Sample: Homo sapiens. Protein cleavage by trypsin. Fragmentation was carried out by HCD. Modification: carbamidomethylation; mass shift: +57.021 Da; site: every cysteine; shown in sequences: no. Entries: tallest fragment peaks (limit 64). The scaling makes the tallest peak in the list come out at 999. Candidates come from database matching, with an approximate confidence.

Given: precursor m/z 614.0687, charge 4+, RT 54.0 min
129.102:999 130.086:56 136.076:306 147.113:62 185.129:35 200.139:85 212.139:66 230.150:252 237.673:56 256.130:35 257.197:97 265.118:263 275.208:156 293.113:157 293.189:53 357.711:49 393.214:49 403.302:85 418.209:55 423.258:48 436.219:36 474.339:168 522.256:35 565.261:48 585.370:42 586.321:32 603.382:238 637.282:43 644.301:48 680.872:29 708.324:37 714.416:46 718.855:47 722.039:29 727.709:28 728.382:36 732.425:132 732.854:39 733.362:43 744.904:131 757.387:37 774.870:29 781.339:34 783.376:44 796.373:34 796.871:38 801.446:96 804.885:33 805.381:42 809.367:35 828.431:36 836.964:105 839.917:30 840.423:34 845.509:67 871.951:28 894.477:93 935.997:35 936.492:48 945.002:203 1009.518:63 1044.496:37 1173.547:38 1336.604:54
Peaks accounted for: y1 +K 147.113, y2 +K 275.208, y3 +K 403.302, y4 +A 474.339, y4++ 237.673, y5 +E 603.382, y6 +E 732.425, y7 +L 845.509, y7++ 423.258, y11++ 680.872, y12++ +Q 744.904, y13++ +I 801.446, y14++ +A 836.964, y15++ +D 894.477, y16++ +T 945.002, y17++ +E 1009.518, y18+++ +Y 727.709, b3 +(+43.01)-TKY 436.219, b4 +E 565.261, b6 +TD 781.339, b13++ 804.885, y1-H2O 129.102, y1-NH3 130.086, y2-H2O 257.197, y5-H2O 585.370, y5-H2O++ 293.189, y6-H2O 714.416, y6-H2O++ 357.711, y16-H2O++ 935.997, y16-NH3++ 936.492, b2-NH3 256.130, b3-H2O 418.209, int. AI 185.129, int. AK 200.139, int. YE-CO 265.118, int. YE 293.113, int. KYET 522.256, immonium Y 136.076, b13++ 13C 805.381
Rank 1: (+43.01)-TKYETDAIQRTEELEEAKKK
Probability: 99%
Modified residues: carbamylation on the N-terminus
Molecular formula: C104H173N29O39
Precursor mass error: +0.5 ppm
Explained intensity: 78%
Precursor neutral mass: 2452.246 Da
Residues whose order the peaks leave open: T1-K2, R10-E13